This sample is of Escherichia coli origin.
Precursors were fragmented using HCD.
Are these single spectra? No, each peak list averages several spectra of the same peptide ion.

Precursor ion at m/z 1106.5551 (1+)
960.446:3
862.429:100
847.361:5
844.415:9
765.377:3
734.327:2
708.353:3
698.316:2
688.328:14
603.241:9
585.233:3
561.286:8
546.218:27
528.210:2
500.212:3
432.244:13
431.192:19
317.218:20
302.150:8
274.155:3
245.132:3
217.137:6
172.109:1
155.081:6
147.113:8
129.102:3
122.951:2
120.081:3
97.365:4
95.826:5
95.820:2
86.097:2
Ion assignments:
m/z 147.113: y1 +K
m/z 317.218: y3 +GI
m/z 432.244: y4 +D
m/z 561.286: y5 +E
m/z 708.353: y6 +F
m/z 765.377: y7 +G
m/z 862.429: y8 +P
m/z 245.132: b2 +MI
m/z 847.361: b8
m/z 960.446: b9 +I
m/z 129.102: y1-H2O
m/z 844.415: y8-H2O
m/z 217.137: a2
m/z 155.081: int PG
m/z 302.150: int PGF
m/z 431.192: int PGFE
m/z 546.218: int PGFED
m/z 603.241: int PGFEDG
m/z 86.097: Imm-L/I
m/z 120.081: Imm-F
Possible identities:
#1 MIPGFEDGIK | 0.99
Modified residues: none
Formula: C50H79N11O15S
Bonds covered: 8 of 9
From protein: Trigger factor (tig, P0A850)
Organism: Escherichia coli
Order not shown by the fragments: M1-I2